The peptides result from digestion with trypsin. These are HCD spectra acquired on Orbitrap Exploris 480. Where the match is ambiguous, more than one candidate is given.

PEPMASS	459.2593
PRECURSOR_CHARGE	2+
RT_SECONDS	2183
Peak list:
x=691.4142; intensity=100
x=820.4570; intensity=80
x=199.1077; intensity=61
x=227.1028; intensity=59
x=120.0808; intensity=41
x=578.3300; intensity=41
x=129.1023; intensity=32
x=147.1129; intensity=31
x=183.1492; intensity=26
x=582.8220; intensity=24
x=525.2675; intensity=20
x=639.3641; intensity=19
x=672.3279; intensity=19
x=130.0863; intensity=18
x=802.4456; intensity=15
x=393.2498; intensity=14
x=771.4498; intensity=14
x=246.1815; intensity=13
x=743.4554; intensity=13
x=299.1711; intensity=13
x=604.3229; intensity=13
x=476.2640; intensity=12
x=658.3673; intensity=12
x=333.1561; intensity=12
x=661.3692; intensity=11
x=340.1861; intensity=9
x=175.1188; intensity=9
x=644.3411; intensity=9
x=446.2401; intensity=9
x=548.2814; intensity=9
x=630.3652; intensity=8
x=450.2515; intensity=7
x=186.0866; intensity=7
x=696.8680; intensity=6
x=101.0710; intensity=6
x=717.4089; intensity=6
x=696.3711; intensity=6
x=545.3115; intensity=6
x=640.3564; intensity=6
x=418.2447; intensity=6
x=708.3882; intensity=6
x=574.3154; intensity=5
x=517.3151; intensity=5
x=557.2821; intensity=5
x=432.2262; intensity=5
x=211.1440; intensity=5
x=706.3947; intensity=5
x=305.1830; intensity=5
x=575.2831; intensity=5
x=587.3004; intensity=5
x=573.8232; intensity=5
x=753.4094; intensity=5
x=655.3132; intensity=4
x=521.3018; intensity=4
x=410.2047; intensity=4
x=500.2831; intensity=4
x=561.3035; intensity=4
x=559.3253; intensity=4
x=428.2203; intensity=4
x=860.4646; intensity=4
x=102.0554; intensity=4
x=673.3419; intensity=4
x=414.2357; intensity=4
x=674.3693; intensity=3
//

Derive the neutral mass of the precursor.
Using (m/z − 1.00728) × 2, the mass is 916.504 Da.

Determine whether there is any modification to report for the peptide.
None.

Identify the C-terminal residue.
Lysine, i.e. K.

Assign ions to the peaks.
y6 691.4142
y7 820.4570
a2 199.1077
b2 227.1028
immonium F 120.0808
y5 578.3300
y1-H2O 129.1023
y1 147.1129
b5 525.2675
y1-NH3 130.0863
y7-H2O 802.4456
y3 393.2498
y2 246.1815
int. LGQ 299.1711
int. GQF 333.1561
b3 340.1861
int. LGQF 446.2401
parent-H2O 2+ 450.2515
int. GQ 186.0866
immonium Q 101.0710
int. GQFV 432.2262
b6-NH3 655.3132
y5-NH3 561.3035
immonium E 102.0554

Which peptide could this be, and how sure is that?
PELGQFVK
Conf.: high, 99%
Other candidates: n/a

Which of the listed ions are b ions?
b2, b3 and b5.